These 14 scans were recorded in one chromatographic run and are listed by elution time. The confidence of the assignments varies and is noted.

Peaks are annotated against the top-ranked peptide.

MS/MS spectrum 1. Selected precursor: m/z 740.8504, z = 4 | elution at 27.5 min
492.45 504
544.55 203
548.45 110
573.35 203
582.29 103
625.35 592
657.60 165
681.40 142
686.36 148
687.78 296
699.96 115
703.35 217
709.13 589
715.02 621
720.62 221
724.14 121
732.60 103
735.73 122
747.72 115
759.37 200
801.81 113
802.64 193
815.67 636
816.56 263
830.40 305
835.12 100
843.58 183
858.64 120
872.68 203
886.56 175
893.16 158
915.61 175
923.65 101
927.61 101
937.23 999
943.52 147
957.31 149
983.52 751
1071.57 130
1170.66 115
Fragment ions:
492.45 y3
582.29 b16^3
625.35 b17^3
747.72 b14^2
759.37 b7
830.40 b8
872.68 b16^2
937.23 b17^2
943.52 b9
1071.57 b10
1170.66 b11
Proposed peptide: RLDDGSDAIQVHEGHLEPAEIDAE[Carbamidomethyl]MR (25%) / RLDDGSDAIQVHEGHLEPAEID[Carbamidomethyl]AEMR (15%) / RLDDGSDAIQVHEGHLEPAEIDAEM[Carbamidomethyl]R (15%) / RLDDGSDAIQVHEGHLEPAE[Carbamidomethyl]IDAEMR (15%)
The peaks do not settle the modification site.

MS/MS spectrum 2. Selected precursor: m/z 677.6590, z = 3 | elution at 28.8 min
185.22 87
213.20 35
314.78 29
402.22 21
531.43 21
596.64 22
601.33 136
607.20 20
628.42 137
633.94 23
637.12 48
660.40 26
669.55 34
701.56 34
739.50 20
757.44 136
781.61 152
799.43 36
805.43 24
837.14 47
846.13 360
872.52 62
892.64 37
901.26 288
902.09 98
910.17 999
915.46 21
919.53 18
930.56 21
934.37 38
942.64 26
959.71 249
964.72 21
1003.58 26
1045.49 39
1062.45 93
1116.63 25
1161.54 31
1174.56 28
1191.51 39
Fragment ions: -
Proposed peptide: unidentified

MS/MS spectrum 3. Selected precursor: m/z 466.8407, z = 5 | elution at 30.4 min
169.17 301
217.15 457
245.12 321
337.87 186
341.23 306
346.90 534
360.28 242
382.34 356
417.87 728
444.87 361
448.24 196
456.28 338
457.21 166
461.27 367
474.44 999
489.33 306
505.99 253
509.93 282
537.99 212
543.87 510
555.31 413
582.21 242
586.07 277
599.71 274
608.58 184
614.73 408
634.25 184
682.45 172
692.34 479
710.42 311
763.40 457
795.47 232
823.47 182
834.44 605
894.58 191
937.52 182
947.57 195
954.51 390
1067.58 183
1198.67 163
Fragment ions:
217.15 a2
245.12 b2
341.23 y3
346.90 y6^2
360.28 b3
382.34 y7^2
417.87 y8^2
456.28 y4
474.44 y9^2
489.33 b4
505.99 y14^3
509.93 y10^2
537.99 y15-H2O^3 or y15-NH3^3
543.87 y15^3
555.31 y5
582.21 y16^3
599.71 b10^2
692.34 y6
763.40 y7
834.44 y8
937.52 b17^2
947.57 y9
1067.58 b9-NH3
1198.67 b10
Proposed peptide: LMDEPDNIRNIAIAAHVDHGK isolated at M+1 (99%)

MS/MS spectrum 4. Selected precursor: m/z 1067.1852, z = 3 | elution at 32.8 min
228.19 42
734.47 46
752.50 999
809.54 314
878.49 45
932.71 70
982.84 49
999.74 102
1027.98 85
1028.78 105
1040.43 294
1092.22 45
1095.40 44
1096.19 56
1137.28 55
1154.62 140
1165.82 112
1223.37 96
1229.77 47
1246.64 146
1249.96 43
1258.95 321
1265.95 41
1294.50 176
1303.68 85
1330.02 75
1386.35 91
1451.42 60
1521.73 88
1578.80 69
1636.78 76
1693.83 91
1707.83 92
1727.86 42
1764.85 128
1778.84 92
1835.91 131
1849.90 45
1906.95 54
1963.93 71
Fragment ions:
228.19 b2
734.47 y8-H2O
752.50 y8
1027.98 y19^2
1092.22 y20^2
1165.82 y21^2
1223.37 y22^2
1258.95 y23^2
1294.50 y24^2
1330.02 y25^2
1386.35 y26^2
1451.42 y27^2
Proposed peptide: INAENAAADFQPANEGRLETYD[Carbamidomethyl]PPGGIGVR (15%) / INAENAAADFQPANE[Carbamidomethyl]GRLETYDPPGGIGVR (10%) / INAENAAADFQPANEGRLE[Carbamidomethyl]TYDPPGGIGVR (10%)
The peaks do not settle the modification site.

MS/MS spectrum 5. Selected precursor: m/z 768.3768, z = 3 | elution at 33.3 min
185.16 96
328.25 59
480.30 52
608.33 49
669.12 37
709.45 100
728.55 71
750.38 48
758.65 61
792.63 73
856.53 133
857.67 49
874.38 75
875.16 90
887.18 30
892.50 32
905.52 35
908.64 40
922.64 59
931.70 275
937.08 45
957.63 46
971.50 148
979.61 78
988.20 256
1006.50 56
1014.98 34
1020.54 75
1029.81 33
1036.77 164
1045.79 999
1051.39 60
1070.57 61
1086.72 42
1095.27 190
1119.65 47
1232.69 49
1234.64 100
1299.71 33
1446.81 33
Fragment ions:
185.16 a2
328.25 b3
480.30 y4
608.33 y5
709.45 y6
728.55 y12^2
856.53 y7
857.67 y7 M+1
874.38 y14^2
922.64 y15-H2O^2
931.70 y15^2 or b16-H2O^2
971.50 y8
988.20 y16^2
1036.77 y17-H2O^2
1045.79 y17^2
1070.57 y9
1095.27 y18^2
1232.69 b10
1299.71 y11
1446.81 b12
Proposed peptide: LVDLNYERNDVDFTQGTFR isolated at M+1 (99%)

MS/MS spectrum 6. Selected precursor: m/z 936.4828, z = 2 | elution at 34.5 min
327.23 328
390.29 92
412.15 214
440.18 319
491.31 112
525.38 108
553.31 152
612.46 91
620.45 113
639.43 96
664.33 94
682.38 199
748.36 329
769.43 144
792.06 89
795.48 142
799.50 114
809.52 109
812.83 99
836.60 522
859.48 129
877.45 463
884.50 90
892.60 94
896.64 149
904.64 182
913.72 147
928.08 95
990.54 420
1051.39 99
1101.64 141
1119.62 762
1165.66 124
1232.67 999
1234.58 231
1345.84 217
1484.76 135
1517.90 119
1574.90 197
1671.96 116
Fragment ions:
327.23 a4
390.29 y4
491.31 y5
612.46 a6
620.45 y6
748.36 y8
836.60 y16^2
859.48 y9-H2O
877.45 y9
990.54 y10
1101.64 y11-H2O
1119.62 y11
1232.67 y12
1234.58 b12-H2O
1345.84 y13
1517.90 y14
1574.90 y15
1671.96 y16
Proposed peptide: LSPGD[Carbamidomethyl]IIEIEGAETTAAK (75%)

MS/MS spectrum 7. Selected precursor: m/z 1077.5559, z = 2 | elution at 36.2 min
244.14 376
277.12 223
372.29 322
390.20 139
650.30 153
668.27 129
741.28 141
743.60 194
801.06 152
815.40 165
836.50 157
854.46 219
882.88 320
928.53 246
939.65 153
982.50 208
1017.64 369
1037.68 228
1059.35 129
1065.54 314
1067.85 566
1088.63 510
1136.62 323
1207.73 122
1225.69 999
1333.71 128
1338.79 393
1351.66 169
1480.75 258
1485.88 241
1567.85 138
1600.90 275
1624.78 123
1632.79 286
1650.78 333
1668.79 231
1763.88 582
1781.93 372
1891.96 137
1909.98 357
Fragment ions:
244.14 y2
277.12 b2
372.29 y3
390.20 b3
650.30 b5-H2O
668.27 b5
743.60 y13^2
801.06 y14^2
815.40 b6
882.88 y15^2
928.53 b7
1017.64 y9
1037.68 a8
1065.54 b8
1067.85 precursor-H2O^2
1088.63 y10
1136.62 b9
1207.73 y11-H2O
1225.69 y11
1333.71 b11-H2O
1338.79 y12
1351.66 b11
1480.75 b12
1485.88 y13
1567.85 b13
1600.90 y14
1650.78 b14-H2O
1668.79 b14
1763.88 y15
1781.93 b15
1891.96 b16-H2O
1909.98 b16
Proposed peptide: EFLYDFLHASQESTIKPK isolated at M+1 (99%)

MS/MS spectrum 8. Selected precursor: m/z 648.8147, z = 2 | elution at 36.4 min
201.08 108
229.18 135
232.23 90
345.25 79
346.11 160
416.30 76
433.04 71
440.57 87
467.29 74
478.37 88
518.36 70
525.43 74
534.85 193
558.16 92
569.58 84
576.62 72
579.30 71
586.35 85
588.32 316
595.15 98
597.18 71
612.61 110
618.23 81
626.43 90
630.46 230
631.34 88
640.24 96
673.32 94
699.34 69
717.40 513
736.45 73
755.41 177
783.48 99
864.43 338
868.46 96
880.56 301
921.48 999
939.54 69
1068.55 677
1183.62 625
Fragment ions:
201.08 a2
229.18 b2
232.23 y2
345.25 y3
416.30 y4
433.04 y7^2
534.85 y9^2
588.32 y5
699.34 y6-H2O
717.40 y6
864.43 y7
921.48 y8
1068.55 y9
1183.62 y10
Proposed peptide: IDFGFED[Carbamidomethyl]ALGR (75%)

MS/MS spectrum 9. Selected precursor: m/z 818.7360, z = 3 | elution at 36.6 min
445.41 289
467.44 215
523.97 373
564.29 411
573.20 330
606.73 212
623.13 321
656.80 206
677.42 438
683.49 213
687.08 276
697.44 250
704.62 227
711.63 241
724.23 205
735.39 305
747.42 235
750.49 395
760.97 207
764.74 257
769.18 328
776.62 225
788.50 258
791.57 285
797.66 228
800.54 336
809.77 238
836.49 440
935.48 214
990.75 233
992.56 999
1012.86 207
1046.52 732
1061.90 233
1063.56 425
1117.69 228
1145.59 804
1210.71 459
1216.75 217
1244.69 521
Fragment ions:
467.44 b7^2
523.97 b8^2
564.29 y6
573.20 b9^2
623.13 b10^2
677.42 y7
735.39 b5
788.50 y8-H2O
836.49 b6
935.48 y9
992.56 y10
1046.52 b8
1063.56 y11
1117.69 y21^2
1145.59 b9
1210.71 y12
1244.69 b10
Proposed peptide: [Carbamidomethyl]-YRENDTPLVVFAGEELGTGSSR (40%) / YREND[Carbamidomethyl]TPLVVFAGEELGTGSSR (20%) / YRE[Carbamidomethyl]NDTPLVVFAGEELGTGSSR (15%)
The peaks do not settle the modification site.

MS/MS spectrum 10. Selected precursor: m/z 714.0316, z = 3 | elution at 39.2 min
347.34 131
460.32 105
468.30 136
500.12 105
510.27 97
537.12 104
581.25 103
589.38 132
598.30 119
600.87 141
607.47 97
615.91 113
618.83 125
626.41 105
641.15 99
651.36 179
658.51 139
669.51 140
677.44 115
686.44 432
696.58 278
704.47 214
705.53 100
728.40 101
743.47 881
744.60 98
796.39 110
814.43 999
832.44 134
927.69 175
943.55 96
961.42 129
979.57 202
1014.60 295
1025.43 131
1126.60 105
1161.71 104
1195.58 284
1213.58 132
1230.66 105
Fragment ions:
347.34 y3
460.32 y4
468.30 b5-H2O
581.25 y11^2
589.38 y5
598.30 b12-H2O^2
607.47 b12^2
686.44 y6
743.47 y7
744.60 y7 M+1
814.43 y8
832.44 b9
927.69 y9
961.42 b10-H2O
979.57 b10
1014.60 y10
1126.60 b11
1161.71 y11
1195.58 b12-H2O
1213.58 b12
Proposed peptide: AVAN[Deamidated]ETSASFFSIAGPEIISK (85%)

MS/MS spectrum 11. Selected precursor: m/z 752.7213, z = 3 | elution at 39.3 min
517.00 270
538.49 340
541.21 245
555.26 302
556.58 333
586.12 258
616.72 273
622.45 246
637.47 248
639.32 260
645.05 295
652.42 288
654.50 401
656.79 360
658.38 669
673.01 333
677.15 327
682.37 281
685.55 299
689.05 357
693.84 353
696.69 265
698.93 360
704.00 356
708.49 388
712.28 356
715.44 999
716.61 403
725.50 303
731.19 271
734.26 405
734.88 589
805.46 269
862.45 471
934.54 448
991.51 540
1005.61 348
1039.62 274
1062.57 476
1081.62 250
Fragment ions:
541.21 b11^2
685.55 b7
689.05 b14-H2O^2
715.44 y6
716.61 y6 M+1
862.45 y7
991.51 y8
1062.57 y9
1081.62 b11
Proposed peptide: SVGNVVEPEAVLAEFPVD[Carbamidomethyl]ATR (25%) / SVGNVVEPEAVLAE[Carbamidomethyl]FPVDATR (10%)
The peaks do not settle the modification site.

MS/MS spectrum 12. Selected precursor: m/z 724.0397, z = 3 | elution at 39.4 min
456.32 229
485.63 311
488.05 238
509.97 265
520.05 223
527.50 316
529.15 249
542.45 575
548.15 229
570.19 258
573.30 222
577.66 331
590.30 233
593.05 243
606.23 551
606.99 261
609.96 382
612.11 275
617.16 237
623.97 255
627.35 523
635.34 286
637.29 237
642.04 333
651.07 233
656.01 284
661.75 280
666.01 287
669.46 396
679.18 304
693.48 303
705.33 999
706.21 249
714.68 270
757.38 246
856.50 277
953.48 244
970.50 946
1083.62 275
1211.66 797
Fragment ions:
485.63 b9^2
529.15 b5
542.45 b10^2
573.30 y5-NH3
577.66 b11^2
590.30 y5
606.23 b12^2
656.01 b13^2
757.38 b7
856.50 b8
953.48 b9-NH3
970.50 b9
1083.62 b10
1211.66 b12
Proposed peptide: GDEVKDIVNLAGVAVVDAQQE isolated at M+1 (90%)

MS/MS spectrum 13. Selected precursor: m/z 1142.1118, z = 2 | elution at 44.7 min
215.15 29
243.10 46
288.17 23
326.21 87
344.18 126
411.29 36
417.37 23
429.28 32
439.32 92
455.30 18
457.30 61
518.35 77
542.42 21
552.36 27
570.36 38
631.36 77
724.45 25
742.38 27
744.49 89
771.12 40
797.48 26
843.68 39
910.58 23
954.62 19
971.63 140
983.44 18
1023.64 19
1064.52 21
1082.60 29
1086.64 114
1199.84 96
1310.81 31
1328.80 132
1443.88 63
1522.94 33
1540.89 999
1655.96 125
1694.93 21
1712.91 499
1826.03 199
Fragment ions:
215.15 a2
243.10 b2
288.17 y2
326.21 b3-H2O
344.18 b3
417.37 y3
429.28 a4
439.32 b4-H2O
457.30 b4
518.35 y4
542.42 a5
552.36 b5-H2O
570.36 b5
631.36 y5
724.45 b7-H2O
742.38 b7
744.49 y6
771.12 y13^2
843.68 y7
971.63 y8
1086.64 y9
1199.84 y10
1310.81 y11-H2O
1328.80 y11
1443.88 y12
1522.94 y13-H2O
1540.89 y13
1655.96 y14
1694.93 y15-H2O
1712.91 y15
1826.03 y16
Proposed peptide: LETILGDPDELDQVIITELR isolated at M+1 (99%)

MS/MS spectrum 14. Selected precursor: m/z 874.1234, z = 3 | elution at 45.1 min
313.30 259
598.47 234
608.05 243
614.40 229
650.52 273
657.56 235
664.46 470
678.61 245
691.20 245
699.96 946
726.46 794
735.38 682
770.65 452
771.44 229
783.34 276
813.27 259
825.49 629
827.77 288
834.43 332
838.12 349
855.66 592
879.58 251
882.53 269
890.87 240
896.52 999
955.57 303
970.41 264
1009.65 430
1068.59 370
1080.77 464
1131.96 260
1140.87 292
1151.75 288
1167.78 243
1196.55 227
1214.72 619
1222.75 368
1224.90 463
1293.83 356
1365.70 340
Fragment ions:
598.47 y6
608.05 b11^2
614.40 b6
691.20 b13-H2O^2
699.96 b13^2
726.46 y8
735.38 b14^2
825.49 y9
879.58 y10-NH3
890.87 y19^2
896.52 y10
970.41 b9
1009.65 y11
1068.59 y22^2
1080.77 y12
1151.75 y13
1196.55 b11-H2O
1214.72 b11
1222.75 y14
1293.83 y15
Proposed peptide: [Carbamidomethyl]-LGGISEQVEDEIAAAALAVGASHAGVK (45%) / LGGISE[Carbamidomethyl]QVEDEIAAAALAVGASHAGVK (15%)
The peaks do not settle the modification site.

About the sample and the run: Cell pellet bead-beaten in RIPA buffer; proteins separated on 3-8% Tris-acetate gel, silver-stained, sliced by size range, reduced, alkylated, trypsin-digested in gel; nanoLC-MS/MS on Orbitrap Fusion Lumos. enzyme=trypsin. The instrument used was Orbitrap Fusion Lumos. Fragment masses are of low resolution, good to about 0.5 m/z.